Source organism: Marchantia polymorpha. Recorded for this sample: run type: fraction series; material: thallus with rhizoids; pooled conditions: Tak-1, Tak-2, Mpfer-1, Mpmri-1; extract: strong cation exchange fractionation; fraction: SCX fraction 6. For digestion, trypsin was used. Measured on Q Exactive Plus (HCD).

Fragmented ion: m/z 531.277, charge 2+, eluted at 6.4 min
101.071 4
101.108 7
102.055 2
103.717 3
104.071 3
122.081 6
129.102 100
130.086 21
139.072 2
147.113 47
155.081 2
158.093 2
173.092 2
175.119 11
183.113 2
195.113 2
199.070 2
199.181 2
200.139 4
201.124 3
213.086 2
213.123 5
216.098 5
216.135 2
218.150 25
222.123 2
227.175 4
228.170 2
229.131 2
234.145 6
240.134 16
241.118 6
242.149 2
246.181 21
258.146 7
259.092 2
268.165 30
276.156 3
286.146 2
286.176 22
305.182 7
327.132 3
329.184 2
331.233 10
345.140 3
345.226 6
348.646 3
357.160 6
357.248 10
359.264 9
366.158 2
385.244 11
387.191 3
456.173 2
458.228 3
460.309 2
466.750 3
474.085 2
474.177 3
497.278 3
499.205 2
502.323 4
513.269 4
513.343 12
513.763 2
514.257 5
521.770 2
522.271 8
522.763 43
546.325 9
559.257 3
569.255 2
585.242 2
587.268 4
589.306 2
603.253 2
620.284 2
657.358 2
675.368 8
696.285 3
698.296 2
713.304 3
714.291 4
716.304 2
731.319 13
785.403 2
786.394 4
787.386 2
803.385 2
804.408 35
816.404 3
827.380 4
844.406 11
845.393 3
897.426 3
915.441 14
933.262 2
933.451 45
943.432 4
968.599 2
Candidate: KEEESQLAK
ID confidence: 99%
Modified residues: none
Theoretical neutral mass: 1060.5401 Da
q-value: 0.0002
Stretches of unproven order: none
Identified fragments: 147.113 y1+, 218.150 y2+, 331.233 y3+, 546.325 y5+, 675.368 y6+, 804.408 y7+, 933.451 y8+, 258.146 b2+, 387.191 b3+, 603.253 b5+, 731.319 b6+, 366.158 b6++, 844.406 b7+, 915.441 b8+, 458.228 b8++, 129.102 y1-H2O+, 130.086 y1-NH3+, 200.139 y2-H2O+, 201.124 y2-NH3+, 657.358 y6-H2O+, 329.184 y6-H2O++, 786.394 y7-H2O+, 787.386 y7-NH3+, 240.134 b2-H2O+, 241.118 b2-NH3+, 499.205 b4-NH3+, 713.304 b6-H2O+, 714.291 b6-NH3+, 357.160 b6-H2O++, 827.380 b7-NH3+, 897.426 b8-H2O+, 101.108 a1+, 816.404 a7+, 522.271 precursor-H2O++, 522.763 precursor-NH3++, 216.098 int. SQ, 242.149 int. QL, 259.092 int. EE, 327.132 int. ESQ-H2O, 345.140 int. ESQ, 101.071 imm. Q, 102.055 imm. E